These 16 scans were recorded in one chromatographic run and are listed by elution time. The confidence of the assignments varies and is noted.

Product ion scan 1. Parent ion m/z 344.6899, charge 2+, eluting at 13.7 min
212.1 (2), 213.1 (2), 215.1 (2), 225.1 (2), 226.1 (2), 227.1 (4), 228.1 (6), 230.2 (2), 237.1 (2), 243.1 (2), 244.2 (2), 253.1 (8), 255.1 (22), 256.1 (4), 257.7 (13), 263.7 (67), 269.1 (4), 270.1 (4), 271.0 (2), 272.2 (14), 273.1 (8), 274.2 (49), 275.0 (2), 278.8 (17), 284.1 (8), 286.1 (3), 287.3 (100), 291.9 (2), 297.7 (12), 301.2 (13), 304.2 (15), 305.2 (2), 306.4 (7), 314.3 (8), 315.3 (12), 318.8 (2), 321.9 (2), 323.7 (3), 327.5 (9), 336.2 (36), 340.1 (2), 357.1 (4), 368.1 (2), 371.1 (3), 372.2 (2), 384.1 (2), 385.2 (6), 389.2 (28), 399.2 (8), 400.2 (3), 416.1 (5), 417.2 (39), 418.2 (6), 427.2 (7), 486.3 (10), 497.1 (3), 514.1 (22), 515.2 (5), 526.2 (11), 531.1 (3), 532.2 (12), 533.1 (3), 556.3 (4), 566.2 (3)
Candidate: not identified
Measured neutral mass: 687.365 Da

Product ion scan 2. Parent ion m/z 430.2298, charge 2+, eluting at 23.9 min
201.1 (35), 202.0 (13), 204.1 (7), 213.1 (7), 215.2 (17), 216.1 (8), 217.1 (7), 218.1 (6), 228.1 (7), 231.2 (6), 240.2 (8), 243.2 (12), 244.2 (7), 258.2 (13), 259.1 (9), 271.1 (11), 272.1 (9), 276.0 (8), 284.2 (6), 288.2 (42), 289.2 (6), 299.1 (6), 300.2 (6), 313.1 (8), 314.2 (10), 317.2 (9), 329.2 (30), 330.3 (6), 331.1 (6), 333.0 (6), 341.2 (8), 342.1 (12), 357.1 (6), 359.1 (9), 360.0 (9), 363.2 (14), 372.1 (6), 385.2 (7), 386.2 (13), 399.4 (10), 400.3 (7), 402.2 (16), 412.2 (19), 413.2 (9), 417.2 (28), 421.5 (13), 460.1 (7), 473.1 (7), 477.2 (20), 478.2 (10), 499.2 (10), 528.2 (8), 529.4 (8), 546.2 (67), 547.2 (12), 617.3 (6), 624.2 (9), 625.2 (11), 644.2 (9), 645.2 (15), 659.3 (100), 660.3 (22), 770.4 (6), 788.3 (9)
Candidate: AEIEEIR
P(correct): 90%
Mods: none | Source protein: Segregation and condensation protein B (scpB, P35155) | Measured neutral mass: 858.445 Da
Fragment matches: 659.3 = y5; 546.2 = y4; 288.2 = y2; 201.1 = b2; 417.2 = y3; 660.3 = y5 M+1; 421.5 = precursor-H2O²⁺; 547.2 = y4 M+1; 271.1 = y2-NH3; 314.2 = b3; 788.3 = y6; 528.2 = y4-H2O; 770.4 = y6-H2O

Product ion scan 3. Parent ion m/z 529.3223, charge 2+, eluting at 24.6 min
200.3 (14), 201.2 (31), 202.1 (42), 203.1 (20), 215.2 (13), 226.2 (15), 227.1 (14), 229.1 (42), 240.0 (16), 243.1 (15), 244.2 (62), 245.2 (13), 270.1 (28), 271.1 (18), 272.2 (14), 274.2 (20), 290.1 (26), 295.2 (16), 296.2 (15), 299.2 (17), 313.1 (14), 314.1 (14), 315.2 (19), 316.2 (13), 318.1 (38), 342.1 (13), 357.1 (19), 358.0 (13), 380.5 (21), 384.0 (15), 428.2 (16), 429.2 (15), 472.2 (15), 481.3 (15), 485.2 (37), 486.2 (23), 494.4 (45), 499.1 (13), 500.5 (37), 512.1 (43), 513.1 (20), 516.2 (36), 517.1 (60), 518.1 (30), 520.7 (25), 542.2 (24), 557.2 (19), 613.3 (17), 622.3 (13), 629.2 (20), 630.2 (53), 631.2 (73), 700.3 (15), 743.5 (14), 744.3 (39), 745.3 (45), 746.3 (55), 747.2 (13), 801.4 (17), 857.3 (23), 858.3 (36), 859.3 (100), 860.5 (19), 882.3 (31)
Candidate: no confident match
Measured neutral mass: 1056.630 Da

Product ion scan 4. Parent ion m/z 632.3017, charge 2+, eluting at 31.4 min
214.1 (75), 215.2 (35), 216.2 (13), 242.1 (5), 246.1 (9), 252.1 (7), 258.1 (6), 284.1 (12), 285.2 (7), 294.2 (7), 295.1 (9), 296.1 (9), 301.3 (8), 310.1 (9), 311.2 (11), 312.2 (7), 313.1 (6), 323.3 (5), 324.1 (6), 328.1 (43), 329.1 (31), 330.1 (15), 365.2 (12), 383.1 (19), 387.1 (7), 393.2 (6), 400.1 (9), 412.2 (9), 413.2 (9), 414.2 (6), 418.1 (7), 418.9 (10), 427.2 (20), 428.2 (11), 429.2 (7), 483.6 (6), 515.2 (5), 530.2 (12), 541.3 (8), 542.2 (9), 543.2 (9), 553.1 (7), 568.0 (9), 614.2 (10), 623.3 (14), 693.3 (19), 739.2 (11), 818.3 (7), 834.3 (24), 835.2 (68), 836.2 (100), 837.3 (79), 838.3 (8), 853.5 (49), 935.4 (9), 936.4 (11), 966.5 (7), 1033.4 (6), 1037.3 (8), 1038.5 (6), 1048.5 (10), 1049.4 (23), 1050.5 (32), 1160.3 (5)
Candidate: EPAIC[+57.0215]YFHAR
P(correct): 99%
Mods: carbamidomethylation on C5 | Source protein: Nucleoside triphosphate/diphosphate phosphatase (ygaC, Q796Z1) | Measured neutral mass: 1262.589 Da
Fragment matches: 853.5 = y6; 427.2 = y6²⁺; 693.3 = y5; 383.1 = y3; 623.3 = precursor-H2O²⁺; 365.2 = y3-H2O; 530.2 = y4; 568.0 = y9²⁺; 246.1 = y2; 1037.3 = y8; 553.1 = b5-H2O; 966.5 = y7; 483.6 = y7²⁺; 393.2 = b4-H2O; 1038.5 = y8 M+1

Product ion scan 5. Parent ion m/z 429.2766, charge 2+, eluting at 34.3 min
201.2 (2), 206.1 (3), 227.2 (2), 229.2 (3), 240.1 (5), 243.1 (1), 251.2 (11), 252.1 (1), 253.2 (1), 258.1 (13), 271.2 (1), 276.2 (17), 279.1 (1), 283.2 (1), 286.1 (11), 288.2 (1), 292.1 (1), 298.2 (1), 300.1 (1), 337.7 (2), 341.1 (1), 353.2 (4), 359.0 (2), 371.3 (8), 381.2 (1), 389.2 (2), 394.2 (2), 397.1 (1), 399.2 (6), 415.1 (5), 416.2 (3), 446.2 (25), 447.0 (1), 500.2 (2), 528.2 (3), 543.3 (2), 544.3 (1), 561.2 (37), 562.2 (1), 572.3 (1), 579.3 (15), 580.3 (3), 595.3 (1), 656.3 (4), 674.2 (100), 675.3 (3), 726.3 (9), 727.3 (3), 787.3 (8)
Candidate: SVAIKAVGL
P(correct): 45%
Measured neutral mass: 856.539 Da
Fragment matches: 258.1 = b3; 286.1 = b6²⁺; 726.3 = b8; 371.3 = b4; 240.1 = b3-H2O; 353.2 = b4-H2O; 727.3 = b8 M+1

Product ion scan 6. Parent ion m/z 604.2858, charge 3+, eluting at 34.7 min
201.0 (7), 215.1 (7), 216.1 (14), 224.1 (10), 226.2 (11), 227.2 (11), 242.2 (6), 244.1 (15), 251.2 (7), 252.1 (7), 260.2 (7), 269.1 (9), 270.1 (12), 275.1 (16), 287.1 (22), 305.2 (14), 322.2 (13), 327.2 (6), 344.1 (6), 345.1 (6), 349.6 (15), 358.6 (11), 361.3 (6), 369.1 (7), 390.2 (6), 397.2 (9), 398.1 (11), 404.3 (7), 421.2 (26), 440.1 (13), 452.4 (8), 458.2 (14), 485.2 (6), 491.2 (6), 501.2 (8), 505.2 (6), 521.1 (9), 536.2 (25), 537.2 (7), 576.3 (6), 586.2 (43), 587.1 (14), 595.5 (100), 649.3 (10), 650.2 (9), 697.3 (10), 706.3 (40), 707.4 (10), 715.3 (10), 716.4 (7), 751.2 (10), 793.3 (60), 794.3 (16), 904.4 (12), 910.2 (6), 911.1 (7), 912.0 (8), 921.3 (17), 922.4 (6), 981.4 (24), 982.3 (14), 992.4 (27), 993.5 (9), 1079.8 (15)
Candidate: unknown
Measured neutral mass: 1809.836 Da

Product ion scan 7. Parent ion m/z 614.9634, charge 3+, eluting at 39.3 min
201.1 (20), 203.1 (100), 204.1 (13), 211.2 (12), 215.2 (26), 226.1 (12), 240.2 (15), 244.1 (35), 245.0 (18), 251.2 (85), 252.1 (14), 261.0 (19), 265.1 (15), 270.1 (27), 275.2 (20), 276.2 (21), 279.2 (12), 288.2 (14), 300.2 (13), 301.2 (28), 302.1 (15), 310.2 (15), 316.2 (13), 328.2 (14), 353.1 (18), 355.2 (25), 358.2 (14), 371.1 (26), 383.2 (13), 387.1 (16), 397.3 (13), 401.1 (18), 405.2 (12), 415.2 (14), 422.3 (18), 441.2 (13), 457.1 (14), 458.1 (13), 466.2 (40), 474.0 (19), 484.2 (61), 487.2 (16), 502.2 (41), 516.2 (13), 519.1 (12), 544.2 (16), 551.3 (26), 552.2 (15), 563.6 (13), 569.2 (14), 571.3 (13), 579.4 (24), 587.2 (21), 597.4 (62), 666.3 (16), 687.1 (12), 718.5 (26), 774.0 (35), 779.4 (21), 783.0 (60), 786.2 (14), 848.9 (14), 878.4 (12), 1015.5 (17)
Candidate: unknown
Measured neutral mass: 1841.868 Da

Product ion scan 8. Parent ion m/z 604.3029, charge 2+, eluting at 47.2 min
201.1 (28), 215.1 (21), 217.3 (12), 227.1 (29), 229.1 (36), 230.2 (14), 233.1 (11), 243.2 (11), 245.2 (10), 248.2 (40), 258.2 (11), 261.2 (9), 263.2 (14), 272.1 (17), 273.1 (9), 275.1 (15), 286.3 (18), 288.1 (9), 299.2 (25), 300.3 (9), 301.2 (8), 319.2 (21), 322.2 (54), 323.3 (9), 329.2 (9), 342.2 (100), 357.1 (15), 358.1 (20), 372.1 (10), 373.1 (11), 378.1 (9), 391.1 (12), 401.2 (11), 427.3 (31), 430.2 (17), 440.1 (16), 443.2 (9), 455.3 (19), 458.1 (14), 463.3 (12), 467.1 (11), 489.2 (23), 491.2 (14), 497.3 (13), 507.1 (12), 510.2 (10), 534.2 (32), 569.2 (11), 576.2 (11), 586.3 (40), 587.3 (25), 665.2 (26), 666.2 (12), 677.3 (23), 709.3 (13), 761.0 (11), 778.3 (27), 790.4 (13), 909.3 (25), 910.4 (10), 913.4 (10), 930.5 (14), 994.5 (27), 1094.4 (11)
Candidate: LGQMLMPDFR
P(correct): 90%
Mods: none | Source protein: Beta-hexosaminidase (nagZ, P40406) | Measured neutral mass: 1206.591 Da
Fragment matches: 322.2 = y2; 534.2 = y4; 778.3 = y6; 665.2 = y5; 299.2 = b3; 909.3 = y7; 455.3 = y7²⁺; 430.2 = b4; 666.2 = y5 M+1; 1094.4 = y9; 910.4 = y7 M+1

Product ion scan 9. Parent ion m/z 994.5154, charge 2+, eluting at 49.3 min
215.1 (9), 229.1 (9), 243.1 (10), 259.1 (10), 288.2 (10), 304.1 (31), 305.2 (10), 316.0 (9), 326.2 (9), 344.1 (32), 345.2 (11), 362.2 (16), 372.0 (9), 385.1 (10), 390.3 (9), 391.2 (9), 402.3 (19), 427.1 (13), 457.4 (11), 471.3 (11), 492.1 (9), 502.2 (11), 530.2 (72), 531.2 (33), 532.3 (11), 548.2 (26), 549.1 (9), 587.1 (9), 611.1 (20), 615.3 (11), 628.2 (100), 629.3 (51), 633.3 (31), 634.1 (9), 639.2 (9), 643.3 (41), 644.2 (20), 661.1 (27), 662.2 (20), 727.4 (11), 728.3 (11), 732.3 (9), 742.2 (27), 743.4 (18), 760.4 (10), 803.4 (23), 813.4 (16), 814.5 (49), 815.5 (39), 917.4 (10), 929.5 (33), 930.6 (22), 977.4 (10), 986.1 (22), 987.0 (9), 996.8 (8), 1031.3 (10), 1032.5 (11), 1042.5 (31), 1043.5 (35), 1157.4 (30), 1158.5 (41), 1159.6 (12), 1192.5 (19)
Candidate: no confident match
Measured neutral mass: 1987.016 Da

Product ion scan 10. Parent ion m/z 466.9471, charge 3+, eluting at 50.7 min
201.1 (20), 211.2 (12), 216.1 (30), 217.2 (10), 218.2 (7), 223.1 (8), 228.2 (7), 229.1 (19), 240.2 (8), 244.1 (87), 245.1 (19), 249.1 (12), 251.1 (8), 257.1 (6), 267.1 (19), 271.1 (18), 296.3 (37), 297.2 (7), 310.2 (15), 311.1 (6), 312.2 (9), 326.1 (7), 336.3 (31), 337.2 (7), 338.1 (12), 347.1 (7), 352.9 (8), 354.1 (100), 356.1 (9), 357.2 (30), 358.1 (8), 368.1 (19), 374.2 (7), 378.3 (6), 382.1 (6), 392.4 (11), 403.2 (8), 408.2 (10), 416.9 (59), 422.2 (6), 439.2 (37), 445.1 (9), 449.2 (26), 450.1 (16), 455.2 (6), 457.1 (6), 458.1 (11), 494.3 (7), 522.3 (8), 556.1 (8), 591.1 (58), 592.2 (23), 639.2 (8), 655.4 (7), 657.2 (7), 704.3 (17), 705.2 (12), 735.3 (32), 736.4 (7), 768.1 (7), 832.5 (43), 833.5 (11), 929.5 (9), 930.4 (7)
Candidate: GWLIPPPLHLQK
P(correct): 40%
Measured neutral mass: 1397.819 Da
Fragment matches: 244.1 = b2; 416.9 = y7²⁺; 832.5 = y7; 735.3 = y6; 357.2 = b3; 216.1 = a2; 368.1 = y6²⁺; 833.5 = y7 M+1; 929.5 = y8; 358.1 = b3 M+1; 736.4 = y6 M+1; 257.1 = y2-H2O

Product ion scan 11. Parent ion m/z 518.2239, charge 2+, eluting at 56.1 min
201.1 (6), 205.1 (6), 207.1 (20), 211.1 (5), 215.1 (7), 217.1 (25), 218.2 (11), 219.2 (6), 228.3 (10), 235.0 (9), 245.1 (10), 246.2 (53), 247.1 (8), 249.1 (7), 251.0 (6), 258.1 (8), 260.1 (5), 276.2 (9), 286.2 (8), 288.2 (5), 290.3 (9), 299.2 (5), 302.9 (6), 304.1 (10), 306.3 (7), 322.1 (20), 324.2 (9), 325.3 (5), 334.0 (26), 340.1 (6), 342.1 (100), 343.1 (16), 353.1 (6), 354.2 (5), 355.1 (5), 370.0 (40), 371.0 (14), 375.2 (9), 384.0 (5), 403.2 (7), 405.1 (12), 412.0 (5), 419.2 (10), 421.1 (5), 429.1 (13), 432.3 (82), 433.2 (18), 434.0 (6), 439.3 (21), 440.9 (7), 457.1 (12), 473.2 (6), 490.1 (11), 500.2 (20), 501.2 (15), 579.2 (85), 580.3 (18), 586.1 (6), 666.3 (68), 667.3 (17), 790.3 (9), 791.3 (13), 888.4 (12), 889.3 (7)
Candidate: [+42.0106]-M[+15.9949]NQNDIDK
P(correct): 25%
Measured neutral mass: 1034.433 Da
Fragment matches: 432.3 = b3; 433.2 = b3 M+1; 490.1 = y4; 245.1 = y2-NH3; 304.1 = b2; 276.2 = a2; 375.2 = y3; 286.2 = b2-H2O; 473.2 = y4-NH3

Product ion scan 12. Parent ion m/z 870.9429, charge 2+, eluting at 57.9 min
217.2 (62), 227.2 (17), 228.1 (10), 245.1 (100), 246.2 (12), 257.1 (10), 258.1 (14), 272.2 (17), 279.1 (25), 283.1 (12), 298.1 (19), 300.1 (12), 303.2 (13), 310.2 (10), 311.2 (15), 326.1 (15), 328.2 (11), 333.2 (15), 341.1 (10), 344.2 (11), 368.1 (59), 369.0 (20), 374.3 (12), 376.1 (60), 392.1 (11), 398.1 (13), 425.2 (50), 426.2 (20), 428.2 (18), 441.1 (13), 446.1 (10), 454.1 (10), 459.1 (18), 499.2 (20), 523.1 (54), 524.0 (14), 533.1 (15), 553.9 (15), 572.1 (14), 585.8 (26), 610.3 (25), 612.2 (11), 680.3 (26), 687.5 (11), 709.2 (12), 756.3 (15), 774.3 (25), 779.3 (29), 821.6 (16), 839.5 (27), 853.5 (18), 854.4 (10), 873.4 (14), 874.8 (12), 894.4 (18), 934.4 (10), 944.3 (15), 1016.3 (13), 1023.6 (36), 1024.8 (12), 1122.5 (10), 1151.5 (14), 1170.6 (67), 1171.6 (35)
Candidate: no confident match
Measured neutral mass: 1739.871 Da

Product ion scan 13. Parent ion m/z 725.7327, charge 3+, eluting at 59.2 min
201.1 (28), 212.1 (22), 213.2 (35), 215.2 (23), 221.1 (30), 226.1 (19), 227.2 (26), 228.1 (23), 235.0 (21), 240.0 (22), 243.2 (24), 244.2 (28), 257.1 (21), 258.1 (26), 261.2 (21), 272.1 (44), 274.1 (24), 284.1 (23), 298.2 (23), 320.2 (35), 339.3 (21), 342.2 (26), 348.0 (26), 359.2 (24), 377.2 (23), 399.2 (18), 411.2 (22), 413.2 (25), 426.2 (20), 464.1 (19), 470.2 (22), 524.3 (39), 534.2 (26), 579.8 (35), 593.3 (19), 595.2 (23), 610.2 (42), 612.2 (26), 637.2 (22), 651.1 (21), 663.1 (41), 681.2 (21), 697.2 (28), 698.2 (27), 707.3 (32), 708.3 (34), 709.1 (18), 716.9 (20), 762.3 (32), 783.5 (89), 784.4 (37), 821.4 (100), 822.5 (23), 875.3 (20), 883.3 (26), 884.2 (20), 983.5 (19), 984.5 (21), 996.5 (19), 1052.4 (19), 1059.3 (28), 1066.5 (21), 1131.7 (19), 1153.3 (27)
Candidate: LLADGVKADILNMPNPLQPR
P(correct): 55%
Could also be: LLADGVQADILNMPNPLQPR [35%]
Different peptides fit this precursor.
Measured neutral mass: 2174.176 Da
Fragment matches (best match): 821.4 = y7; 783.5 = b15²⁺; 272.1 = y2; 610.2 = y5; 697.2 = b7; 227.2 = b2; 612.2 = b12²⁺; 883.3 = b9; 413.2 = b4; 298.2 = b3; 822.5 = y7 M+1; 470.2 = b5; 411.2 = y7²⁺; 257.1 = y4²⁺; 1066.5 = y9; 593.3 = y5-NH3; 996.5 = b10

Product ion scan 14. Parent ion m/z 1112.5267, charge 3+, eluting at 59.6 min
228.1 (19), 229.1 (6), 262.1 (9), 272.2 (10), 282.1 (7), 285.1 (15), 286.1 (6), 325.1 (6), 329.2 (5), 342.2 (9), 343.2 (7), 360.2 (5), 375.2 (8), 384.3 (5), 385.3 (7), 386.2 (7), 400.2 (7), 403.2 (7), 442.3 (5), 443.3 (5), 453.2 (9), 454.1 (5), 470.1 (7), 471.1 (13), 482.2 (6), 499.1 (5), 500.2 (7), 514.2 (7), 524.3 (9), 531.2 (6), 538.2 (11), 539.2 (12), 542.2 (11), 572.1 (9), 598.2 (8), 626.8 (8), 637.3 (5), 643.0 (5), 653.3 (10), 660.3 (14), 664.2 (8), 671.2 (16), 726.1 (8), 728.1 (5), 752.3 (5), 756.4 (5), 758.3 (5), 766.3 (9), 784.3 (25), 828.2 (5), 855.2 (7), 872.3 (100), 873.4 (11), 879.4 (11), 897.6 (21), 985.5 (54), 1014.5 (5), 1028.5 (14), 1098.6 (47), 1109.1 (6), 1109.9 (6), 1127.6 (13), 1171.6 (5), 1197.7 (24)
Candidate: unassigned
Measured neutral mass: 3334.558 Da

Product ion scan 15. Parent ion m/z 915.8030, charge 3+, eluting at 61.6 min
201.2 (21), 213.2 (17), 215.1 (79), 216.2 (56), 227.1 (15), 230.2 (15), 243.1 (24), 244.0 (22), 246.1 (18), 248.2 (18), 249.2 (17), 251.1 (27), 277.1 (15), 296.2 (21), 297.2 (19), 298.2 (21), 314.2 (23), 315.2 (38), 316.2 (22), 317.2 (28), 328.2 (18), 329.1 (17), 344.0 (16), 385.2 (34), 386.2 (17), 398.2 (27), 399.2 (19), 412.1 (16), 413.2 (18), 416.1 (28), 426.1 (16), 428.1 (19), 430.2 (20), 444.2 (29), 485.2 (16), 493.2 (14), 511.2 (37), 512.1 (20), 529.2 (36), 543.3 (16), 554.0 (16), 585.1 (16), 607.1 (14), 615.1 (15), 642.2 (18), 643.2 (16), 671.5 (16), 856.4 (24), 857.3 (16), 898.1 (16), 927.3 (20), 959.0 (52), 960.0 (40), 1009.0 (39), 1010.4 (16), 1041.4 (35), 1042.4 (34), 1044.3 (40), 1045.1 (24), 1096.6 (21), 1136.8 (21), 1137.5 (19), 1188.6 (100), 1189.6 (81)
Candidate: none found
Measured neutral mass: 2744.387 Da

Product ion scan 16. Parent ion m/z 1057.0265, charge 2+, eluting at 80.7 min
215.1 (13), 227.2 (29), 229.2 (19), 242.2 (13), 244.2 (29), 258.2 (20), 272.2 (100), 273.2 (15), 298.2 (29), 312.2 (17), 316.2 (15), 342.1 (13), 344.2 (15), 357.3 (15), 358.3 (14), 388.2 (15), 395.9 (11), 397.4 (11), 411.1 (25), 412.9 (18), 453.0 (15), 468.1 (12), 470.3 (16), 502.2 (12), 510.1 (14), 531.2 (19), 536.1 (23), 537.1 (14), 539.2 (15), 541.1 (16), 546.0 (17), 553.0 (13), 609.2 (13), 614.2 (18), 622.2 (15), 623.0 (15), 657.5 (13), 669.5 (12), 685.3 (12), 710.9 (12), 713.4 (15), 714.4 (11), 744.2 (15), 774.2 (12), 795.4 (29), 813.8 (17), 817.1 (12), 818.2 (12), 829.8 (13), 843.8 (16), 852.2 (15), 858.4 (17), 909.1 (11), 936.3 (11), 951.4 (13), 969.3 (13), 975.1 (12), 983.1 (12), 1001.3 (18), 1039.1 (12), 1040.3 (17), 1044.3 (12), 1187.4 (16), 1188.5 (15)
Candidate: unknown
Measured neutral mass: 2112.038 Da

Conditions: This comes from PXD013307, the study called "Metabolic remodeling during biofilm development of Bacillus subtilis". Organism(s): Bacillus subtilis subsp. subtilis NCIB 3610 = ATCC 6051 = DSM 10. Sample details: strain: NCIB 3610; material: pellicle biofilm cells; time: 32 h. Proteolytic enzyme: trypsin. Fragmentation: HCD. MS2 resolution: low (0.5 m/z tolerance).